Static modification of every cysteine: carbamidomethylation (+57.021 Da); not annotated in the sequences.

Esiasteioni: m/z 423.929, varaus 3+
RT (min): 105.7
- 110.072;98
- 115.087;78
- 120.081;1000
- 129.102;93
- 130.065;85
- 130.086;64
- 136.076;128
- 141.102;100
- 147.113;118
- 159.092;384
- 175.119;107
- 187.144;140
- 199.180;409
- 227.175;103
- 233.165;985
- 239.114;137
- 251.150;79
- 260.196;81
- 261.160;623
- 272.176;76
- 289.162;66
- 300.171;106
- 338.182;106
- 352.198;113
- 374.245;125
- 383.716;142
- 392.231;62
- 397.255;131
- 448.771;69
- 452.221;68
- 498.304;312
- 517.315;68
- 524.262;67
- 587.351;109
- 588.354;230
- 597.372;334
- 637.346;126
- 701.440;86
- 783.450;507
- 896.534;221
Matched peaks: 110.072 -> imm(H), 120.081 -> imm(F), 129.102 -> y1-H2O, 130.086 -> y1-NH3, 147.113 -> y1, 159.092 -> imm(W), 199.180 -> int. LL-CO, 227.175 -> int. LL, 233.165 -> a2, 239.114 -> int. TH, 251.150 -> int. HI, 260.196 -> y2, 261.160 -> b2, 272.176 -> int. LW-CO, 300.171 -> int. LW, 338.182 -> int. VTH, 352.198 -> int. THI, 374.245 -> b3, 383.716 -> y6-NH3++, 392.231 -> y6++, 397.255 -> y3, 448.771 -> y7++, 498.304 -> y4, 524.262 -> int. WVTH, 597.372 -> y5, 783.450 -> y6, 896.534 -> y7
Assignment: IFLLWVTHIK
Assignment confidence: 99%
Close rivals: none in contention
Calculated mass: 1268.7645 Da; Bonds covered: 8 of 9; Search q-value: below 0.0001; Protein: Uncharacterized protein (NEMVEDRAFT_v1g241555, A7RYG2); Taxon: Nematostella vectensis; Measured neutral mass: 1268.765 Da; Order taken from the database: I1-F2

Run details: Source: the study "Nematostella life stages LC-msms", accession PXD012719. The sample material stems from Nematostella vectensis. Enzyme used for proteolysis: trypsin. Instrument: Q Exactive; fragmentation: HCD.